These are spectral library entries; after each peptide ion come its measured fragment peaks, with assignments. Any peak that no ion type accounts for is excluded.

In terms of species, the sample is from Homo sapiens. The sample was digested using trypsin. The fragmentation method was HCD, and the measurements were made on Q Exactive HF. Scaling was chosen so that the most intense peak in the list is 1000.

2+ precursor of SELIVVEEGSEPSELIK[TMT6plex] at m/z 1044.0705
189.09 = 130 a2
199.07 = 99 b2-H2O
199.11 = 73 int EP-CO
199.14 = 79 int VV
199.18 = 96 int LI-CO
201.12 = 76 int VE-CO
213.16 = 72 int IV
217.08 = 819 b2
227.10 = 115 int EP
227.18 = 124 int LI
229.12 = 97 int VE
230.17 = 385 intact tag
243.13 = 92 int EL
312.16 = 110 b3-H2O
314.13 = 85 int SEP
330.17 = 1000 b3
376.28 = 648 y1
415.25 = 96 a4
427.22 = 114 int PSEL
443.25 = 289 b4
489.36 = 256 y2
542.32 = 82 b5
602.44 = 226 y3
915.57 = 721 y6
1188.67 = 126 y9
Conf.: confident, 99%

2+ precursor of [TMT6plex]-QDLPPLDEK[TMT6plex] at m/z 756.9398
230.17 = 857 intact tag
330.23 = 83 a1
358.23 = 142 b1
376.28 = 174 y1
423.22 = 101 int DLPP
473.26 = 1000 b2
505.32 = 268 y2
558.35 = 102 a3
586.34 = 192 b3
620.35 = 84 y3
830.48 = 165 y5
927.53 = 341 y6
1040.62 = 72 y7
Conf.: confident, 99%

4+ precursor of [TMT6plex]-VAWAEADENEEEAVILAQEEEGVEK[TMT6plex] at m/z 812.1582
183.08 = 123 int AE-H2O
185.13 = 119 int LA
187.07 = 113 int AD
200.10 = 148 int AQ
201.09 = 194 int AE
226.08 = 143 int EN-H2O
230.17 = 609 intact tag
241.08 = 418 int EE-H2O
244.09 = 160 int EN
245.08 = 173 int DE
258.11 = 155 int QE
259.09 = 266 int EE
298.10 = 135 int EAD-H2O
316.11 = 114 int EAD
329.24 = 239 b1
373.14 = 104 int ENE
376.28 = 975 y1
400.28 = 358 b2
487.31 = 119 y2-H2O
505.32 = 1000 y2
586.36 = 464 b3
604.39 = 223 y3
657.39 = 620 b4
661.41 = 667 y4
786.43 = 737 b5
790.45 = 222 y5
857.47 = 379 b6
919.49 = 171 y6
972.50 = 487 b7
1048.54 = 124 y7
1101.54 = 281 b8
1215.59 = 125 b9
Conf.: confident, 99%

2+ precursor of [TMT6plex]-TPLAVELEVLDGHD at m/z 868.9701
110.07 = 1000 imm H
167.09 = 141 int GH-CO
183.15 = 130 int PL-CO
195.09 = 255 int GH
211.14 = 123 int PL
225.12 = 113 int EL-H2O
229.12 = 114 int VE
230.17 = 761 intact tag
243.13 = 104 int EL
253.09 = 138 y2-H2O
271.10 = 433 y2
282.18 = 222 int PLA
303.22 = 203 a1
310.11 = 133 y3-H2O
328.13 = 240 y3
331.22 = 427 b1
443.15 = 158 y4
541.36 = 156 b3
556.24 = 101 y5
612.39 = 470 b4
711.46 = 327 b5
840.50 = 578 b6
953.59 = 130 b7
1082.63 = 290 b8
Conf.: confident, 99%

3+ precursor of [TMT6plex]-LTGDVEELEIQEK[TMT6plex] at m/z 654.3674
215.14 = 96 int EL-CO
225.12 = 58 int EL-H2O
229.12 = 29 int VE
230.17 = 339 intact tag
241.08 = 119 int EE-H2O
242.15 = 32 int IQ
243.13 = 69 int EL
259.09 = 84 int EE
308.19 = 71 y3-H2O(2+)
315.26 = 42 a1
343.25 = 105 b1
376.28 = 475 y1
444.30 = 46 b2
473.33 = 74 a3
487.31 = 74 y2-H2O
501.32 = 30 b3
505.32 = 388 y2
615.37 = 46 y3-H2O
616.35 = 1000 b4
633.38 = 357 y3
687.42 = 42 a5
715.42 = 405 b5
746.46 = 169 y4
816.47 = 80 a6
844.46 = 512 b6
857.49 = 38 y5-H2O
875.50 = 73 y5
945.51 = 134 a7
973.50 = 625 b7
1086.59 = 73 b8
1215.63 = 82 b9
Conf.: confident, 99%